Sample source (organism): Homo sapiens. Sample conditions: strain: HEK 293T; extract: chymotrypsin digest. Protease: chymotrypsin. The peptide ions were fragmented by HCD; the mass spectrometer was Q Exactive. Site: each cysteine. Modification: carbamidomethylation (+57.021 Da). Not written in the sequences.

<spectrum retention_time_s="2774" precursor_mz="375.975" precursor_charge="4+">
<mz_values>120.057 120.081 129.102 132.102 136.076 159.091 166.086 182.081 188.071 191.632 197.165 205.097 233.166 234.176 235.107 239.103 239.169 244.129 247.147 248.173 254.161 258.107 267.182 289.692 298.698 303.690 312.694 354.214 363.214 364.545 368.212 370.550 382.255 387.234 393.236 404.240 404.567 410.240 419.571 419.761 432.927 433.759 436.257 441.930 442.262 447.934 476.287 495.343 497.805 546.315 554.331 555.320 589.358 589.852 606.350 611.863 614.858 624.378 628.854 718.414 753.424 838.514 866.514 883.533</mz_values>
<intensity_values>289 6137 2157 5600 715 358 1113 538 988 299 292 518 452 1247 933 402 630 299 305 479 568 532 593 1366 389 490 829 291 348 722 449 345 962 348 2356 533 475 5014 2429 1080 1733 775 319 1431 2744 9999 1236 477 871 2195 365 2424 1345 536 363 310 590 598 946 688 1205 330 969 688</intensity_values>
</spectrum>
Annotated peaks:
  120.081 immonium F
  132.102 y1
  191.632 b3 2+
  239.169 b4-H2O 2+
  248.173 b4 2+
  254.161 b2
  303.690 b5-H2O 2+
  312.694 b5 2+
  368.212 b6-H2O 2+
  370.550 b9 3+
  382.255 b3
  419.571 b10 3+
  433.759 b7 2+
  495.343 b4
  497.805 b8 2+
  546.315 b9-H2O 2+
  555.320 b9 2+
  624.378 b5
  628.854 b10 2+
  753.424 b6
  838.514 a7
  866.514 b7
Best hit: PRKIEEIKDFLL (0.99)
PTMs: none | Calculated mass: 1499.8712 Da | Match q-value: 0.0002 | Protein: Large ribosomal subunit protein eL38 (RPL38, P63173) | Organism: Homo sapiens | Order not fixed by the main ion series: P1-R2